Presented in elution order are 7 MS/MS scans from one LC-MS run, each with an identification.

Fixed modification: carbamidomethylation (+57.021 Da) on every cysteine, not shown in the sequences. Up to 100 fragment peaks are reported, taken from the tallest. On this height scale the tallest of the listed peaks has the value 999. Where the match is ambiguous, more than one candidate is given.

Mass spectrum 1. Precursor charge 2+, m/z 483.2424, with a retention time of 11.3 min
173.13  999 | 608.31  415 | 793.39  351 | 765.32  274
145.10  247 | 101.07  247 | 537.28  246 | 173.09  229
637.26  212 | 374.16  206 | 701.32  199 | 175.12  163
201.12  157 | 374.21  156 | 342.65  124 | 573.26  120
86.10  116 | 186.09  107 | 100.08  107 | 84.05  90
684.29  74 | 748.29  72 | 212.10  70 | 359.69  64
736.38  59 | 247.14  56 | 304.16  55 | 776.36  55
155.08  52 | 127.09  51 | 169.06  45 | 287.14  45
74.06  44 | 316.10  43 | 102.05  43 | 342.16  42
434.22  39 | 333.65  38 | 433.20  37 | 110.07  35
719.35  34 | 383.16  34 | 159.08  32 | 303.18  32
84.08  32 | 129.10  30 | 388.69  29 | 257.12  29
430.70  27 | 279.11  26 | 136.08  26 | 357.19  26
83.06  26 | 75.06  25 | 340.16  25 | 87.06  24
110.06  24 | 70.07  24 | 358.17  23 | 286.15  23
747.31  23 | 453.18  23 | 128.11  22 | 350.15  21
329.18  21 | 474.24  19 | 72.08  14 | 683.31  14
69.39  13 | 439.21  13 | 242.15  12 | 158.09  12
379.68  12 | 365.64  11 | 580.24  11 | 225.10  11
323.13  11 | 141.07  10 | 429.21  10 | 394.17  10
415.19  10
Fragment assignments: 74.06 = immonium T | 84.05 = immonium Q-NH3 | 101.07 = immonium Q | 136.08 = immonium Y | 145.10 = a2 | 155.08 = b2-H2O | 158.09 = y1-NH3 | 173.09 = b2 | 175.12 = y1 | 212.10 = b3-H2O | 257.12 = int GQA | 286.15 = y2-NH3 | 287.14 = int TGQ | 303.18 = y2 | 340.16 = b4-H2O | 357.19 = y3-NH3 | 358.17 = b4 | 374.21 = y3 | 388.69 = y7-NH3^2 | 429.21 = b5 | 439.21 = y8-NH3^2 | 537.28 = y4 | 608.31 = y5 | 719.35 = y6-NH3 | 736.38 = y6 | 776.36 = y7-NH3 | 793.39 = y7
Rank 1: ATGQAYAQR
Conf.: 99%

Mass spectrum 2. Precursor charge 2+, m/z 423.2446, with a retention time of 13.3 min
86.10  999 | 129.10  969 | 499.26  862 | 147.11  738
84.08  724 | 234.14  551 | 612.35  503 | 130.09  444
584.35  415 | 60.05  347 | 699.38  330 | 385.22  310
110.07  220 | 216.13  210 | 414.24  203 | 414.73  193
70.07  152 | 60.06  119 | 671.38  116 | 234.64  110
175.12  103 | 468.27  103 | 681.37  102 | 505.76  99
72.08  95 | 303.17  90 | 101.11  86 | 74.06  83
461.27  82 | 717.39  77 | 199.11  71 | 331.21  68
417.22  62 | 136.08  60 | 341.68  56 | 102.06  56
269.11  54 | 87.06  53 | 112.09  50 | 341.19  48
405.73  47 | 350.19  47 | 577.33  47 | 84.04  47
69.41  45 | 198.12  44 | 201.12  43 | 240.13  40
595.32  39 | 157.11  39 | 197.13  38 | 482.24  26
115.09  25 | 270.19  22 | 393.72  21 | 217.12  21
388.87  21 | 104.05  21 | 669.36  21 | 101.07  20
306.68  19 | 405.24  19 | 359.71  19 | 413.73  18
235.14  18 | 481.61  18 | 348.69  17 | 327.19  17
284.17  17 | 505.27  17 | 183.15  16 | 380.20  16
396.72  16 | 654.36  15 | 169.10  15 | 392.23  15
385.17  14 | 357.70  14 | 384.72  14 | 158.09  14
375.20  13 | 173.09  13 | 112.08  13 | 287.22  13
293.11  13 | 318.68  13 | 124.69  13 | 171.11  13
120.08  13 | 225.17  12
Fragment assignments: 60.05 = immonium S | 84.08 = immonium K-NH3 | 86.10 = immonium L/I | 87.06 = immonium N | 101.11 = immonium K | 112.09 = immonium R-NH3 | 129.10 = y1-H2O | 130.09 = y1-NH3 | 147.11 = y1 | 201.12 = int LS | 216.13 = y2-H2O | 217.12 = y2-NH3 | 234.14 = y2 | 270.19 = b2 | 306.68 = b5^2 | 341.19 = b6-H2O^2 | 341.68 = b6-NH3^2 | 350.19 = b6^2 | 385.22 = b3 | 414.24 = prec-H2O^2 | 414.73 = prec-NH3^2 | 461.27 = y4 | 482.24 = b4-NH3 | 499.26 = b4 | 584.35 = a5 | 595.32 = b5-NH3 | 612.35 = b5 | 671.38 = a6 | 681.37 = b6-H2O | 699.38 = b6
Rank 1: RIDNLSK
Conf.: 95%

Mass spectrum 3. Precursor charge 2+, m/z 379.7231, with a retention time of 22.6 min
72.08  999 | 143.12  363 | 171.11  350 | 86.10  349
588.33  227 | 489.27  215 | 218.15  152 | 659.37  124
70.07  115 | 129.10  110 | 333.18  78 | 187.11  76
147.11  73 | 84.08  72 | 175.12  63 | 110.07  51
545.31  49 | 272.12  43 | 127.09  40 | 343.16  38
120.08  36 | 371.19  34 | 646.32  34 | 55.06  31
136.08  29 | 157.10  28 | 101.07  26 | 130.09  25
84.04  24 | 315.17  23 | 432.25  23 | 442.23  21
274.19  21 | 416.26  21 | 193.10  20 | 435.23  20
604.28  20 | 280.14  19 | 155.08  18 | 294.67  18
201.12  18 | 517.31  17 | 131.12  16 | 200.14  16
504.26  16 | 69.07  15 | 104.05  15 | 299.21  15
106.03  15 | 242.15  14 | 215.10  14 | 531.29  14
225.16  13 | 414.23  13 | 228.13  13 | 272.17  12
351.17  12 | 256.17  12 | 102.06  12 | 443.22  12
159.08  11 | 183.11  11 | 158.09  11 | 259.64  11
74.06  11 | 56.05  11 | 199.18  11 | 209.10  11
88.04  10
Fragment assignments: 72.08 = immonium V | 84.08 = immonium K-NH3 | 88.04 = immonium D | 129.10 = y1-H2O | 130.09 = y1-NH3 | 143.12 = a2 | 147.11 = y1 | 157.10 = int VG | 171.11 = b2 | 187.11 = int VD-CO | 200.14 = y2-H2O | 201.12 = y2-NH3 | 215.10 = int VD | 218.15 = y2 | 228.13 = int AVG | 256.17 = int VGV | 272.12 = int GVD | 294.67 = y6^2 | 315.17 = y3-H2O | 333.18 = y3 | 343.16 = int GVDA | 371.19 = int VGVD | 414.23 = y4-H2O | 432.25 = y4 | 489.27 = y5 | 588.33 = y6 | 659.37 = y7
Rank 1: VAVGVDAK
Conf.: 99%

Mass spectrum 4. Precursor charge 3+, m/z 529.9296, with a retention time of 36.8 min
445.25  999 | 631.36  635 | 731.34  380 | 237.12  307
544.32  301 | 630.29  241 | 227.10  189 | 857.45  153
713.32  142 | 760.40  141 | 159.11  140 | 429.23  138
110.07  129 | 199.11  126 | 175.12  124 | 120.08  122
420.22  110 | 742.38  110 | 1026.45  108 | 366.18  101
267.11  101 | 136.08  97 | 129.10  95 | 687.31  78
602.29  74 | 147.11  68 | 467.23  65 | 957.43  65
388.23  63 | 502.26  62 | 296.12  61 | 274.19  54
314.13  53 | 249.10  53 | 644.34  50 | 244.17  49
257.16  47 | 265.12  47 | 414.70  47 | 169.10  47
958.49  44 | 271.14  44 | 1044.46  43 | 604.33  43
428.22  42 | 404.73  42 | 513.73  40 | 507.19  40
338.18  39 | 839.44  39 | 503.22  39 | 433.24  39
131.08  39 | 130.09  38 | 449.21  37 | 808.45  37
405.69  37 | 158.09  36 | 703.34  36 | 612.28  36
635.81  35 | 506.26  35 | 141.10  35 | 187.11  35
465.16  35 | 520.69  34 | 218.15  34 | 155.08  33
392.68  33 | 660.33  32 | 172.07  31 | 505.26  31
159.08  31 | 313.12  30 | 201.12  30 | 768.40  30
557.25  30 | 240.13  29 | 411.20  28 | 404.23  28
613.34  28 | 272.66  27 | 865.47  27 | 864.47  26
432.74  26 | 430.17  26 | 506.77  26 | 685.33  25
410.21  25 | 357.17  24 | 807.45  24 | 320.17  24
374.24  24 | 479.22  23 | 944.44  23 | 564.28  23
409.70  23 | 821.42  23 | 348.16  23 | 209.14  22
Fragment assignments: 110.07 = immonium H | 136.08 = immonium Y | 158.09 = y1-NH3 | 159.11 = int SV-CO | 169.10 = int SV-H2O | 172.07 = int GN | 175.12 = y1 | 187.11 = int SV | 199.11 = int TP | 201.12 = int VT | 227.10 = int PE | 237.12 = a2 | 249.10 = int EH-H2O | 257.16 = y2-NH3 | 265.12 = b2 | 267.11 = int EH | 271.14 = int VGN | 272.66 = y5^2 | 274.19 = y2 | 296.12 = int PES-H2O | 314.13 = int PES | 320.17 = int HVT-H2O | 338.18 = int HVT | 357.17 = b6-H2O^2 | 366.18 = b6^2 | 388.23 = y3 | 405.69 = b7-H2O^2 | 414.70 = b7^2 | 420.22 = y8-H2O^2 | 428.22 = y4-NH3 | 429.23 = y8^2 | 430.17 = int YEH | 445.25 = y4 | 467.23 = int EHVT | 479.22 = b8^2 | 513.73 = b9-H2O^2 | 544.32 = y5 | 602.29 = a5 | 612.28 = b5-H2O | 613.34 = y6-H2O | 630.29 = b5 | 631.36 = y6 | 703.34 = a6 | 713.32 = b6-H2O | 731.34 = b6 | 742.38 = y7-H2O | 760.40 = y7 | 839.44 = y8-H2O | 857.45 = y8 | 957.43 = b8 | 958.49 = y9 | 1026.45 = b9-H2O | 1044.46 = b9
Rank 1: TYEHVTPESVGNVR
Conf.: 99%

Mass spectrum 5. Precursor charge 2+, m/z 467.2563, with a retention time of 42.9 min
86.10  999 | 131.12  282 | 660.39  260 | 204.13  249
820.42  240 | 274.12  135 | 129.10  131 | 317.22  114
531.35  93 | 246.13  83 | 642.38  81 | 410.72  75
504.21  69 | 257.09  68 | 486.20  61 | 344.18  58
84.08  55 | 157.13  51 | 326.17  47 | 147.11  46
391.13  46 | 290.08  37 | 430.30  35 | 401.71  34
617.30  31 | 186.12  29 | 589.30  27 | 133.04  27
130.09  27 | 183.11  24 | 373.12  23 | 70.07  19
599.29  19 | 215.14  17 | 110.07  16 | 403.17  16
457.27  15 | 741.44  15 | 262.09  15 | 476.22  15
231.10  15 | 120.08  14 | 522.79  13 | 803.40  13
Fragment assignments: 84.08 = immonium K-NH3 | 86.10 = immonium L/I | 129.10 = y1-H2O | 130.09 = y1-NH3 | 133.04 = immonium C(cam) | 147.11 = y1 | 186.12 = y2-H2O | 204.13 = y2 | 215.14 = int TL | 231.10 = int ET | 246.13 = a2 | 262.09 = int CE-CO | 274.12 = b2 | 290.08 = int CE | 317.22 = y3 | 326.17 = int ETL-H2O | 344.18 = int ETL | 373.12 = int CET-H2O | 391.13 = int CET | 401.71 = y7-H2O^2 | 403.17 = b3 | 410.72 = y7^2 | 430.30 = y4 | 457.27 = int ETLI | 476.22 = a4 | 486.20 = b4-H2O | 504.21 = b4 | 531.35 = y5 | 589.30 = a5 | 599.29 = b5-H2O | 617.30 = b5 | 642.38 = y6-H2O | 660.39 = y6 | 803.40 = y7-NH3 | 820.42 = y7
Rank 1: LCETLIGK
Conf.: 99%

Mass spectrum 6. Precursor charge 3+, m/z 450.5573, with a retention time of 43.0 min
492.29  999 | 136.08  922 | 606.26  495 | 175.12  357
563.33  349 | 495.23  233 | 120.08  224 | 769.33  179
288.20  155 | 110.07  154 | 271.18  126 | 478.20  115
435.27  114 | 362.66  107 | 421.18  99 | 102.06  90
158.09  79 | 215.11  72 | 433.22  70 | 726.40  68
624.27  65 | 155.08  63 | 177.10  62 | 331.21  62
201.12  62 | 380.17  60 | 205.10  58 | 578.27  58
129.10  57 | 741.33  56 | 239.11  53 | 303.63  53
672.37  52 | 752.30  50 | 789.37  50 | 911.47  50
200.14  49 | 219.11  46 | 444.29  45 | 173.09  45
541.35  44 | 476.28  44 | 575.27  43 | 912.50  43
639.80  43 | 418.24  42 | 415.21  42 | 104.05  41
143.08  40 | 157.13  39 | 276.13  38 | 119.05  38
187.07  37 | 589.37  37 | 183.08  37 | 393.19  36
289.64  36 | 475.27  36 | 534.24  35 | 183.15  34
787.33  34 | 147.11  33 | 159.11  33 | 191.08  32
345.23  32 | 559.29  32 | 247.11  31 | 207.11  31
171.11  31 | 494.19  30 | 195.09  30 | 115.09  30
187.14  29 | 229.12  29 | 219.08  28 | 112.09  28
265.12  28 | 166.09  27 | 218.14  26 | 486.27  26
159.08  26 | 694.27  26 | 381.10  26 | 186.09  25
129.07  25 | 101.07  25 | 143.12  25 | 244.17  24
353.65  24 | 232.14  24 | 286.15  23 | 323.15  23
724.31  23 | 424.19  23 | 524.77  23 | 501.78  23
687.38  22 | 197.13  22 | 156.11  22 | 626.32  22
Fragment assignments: 101.07 = immonium Q | 102.06 = a1 | 110.07 = immonium H | 112.09 = immonium R-NH3 | 120.08 = immonium F | 129.07 = int AG | 136.08 = immonium Y | 158.09 = y1-NH3 | 173.09 = a2 | 175.12 = y1 | 177.10 = int GF-CO | 183.08 = b2-H2O | 186.09 = int GQ | 195.09 = int HG | 205.10 = int GF | 218.14 = y3^2 | 239.11 = int TH | 271.18 = y2-NH3 | 276.13 = int AGF | 288.20 = y2 | 303.63 = b6-H2O^2 | 323.15 = int HGQ | 418.24 = y3-NH3 | 421.18 = b4-H2O | 424.19 = int THGQ | 435.27 = y3 | 475.27 = y4-NH3 | 478.20 = b5-H2O | 492.29 = y4 | 524.77 = y9^2 | 563.33 = y5 | 606.26 = b6-H2O | 624.27 = b6 | 726.40 = y6 | 769.33 = b7-H2O | 787.33 = b7 | 911.47 = y8
Rank 1: EATHGQYAGFLR
Conf.: 99%

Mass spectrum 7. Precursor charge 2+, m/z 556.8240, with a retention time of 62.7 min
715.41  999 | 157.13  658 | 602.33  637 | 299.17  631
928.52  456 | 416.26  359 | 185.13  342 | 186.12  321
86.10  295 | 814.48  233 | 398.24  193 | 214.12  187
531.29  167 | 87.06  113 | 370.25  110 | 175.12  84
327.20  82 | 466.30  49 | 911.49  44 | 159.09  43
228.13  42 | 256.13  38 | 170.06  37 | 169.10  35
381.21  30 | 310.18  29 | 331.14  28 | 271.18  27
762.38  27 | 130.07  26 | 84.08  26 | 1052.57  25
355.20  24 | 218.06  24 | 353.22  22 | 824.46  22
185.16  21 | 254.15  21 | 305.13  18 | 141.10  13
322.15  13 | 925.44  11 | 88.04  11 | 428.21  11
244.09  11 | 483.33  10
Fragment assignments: 86.10 = immonium L/I | 87.06 = immonium N | 88.04 = immonium D | 157.13 = a2 | 175.12 = y1 | 185.13 = b2 | 186.12 = int NV-CO | 214.12 = int NV | 228.13 = int IN | 244.09 = int ADG | 271.18 = a3 | 299.17 = b3 | 327.20 = int INV | 370.25 = a4 | 381.21 = b4-NH3 | 398.24 = b4 | 416.26 = y4 | 531.29 = y5 | 602.33 = y6 | 715.41 = y7 | 814.48 = y8 | 911.49 = y9-NH3 | 928.52 = y9
Rank 1: AINVLADGAIR
Conf.: 99%

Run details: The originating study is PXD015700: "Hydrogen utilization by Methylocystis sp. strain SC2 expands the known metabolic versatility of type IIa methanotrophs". Sampled organism(s): Methylocystis hydrogenophila. Recorded for this sample: strain: SC2; material: cells. The proteins had been digested by trypsin. Instrument = Q Exactive.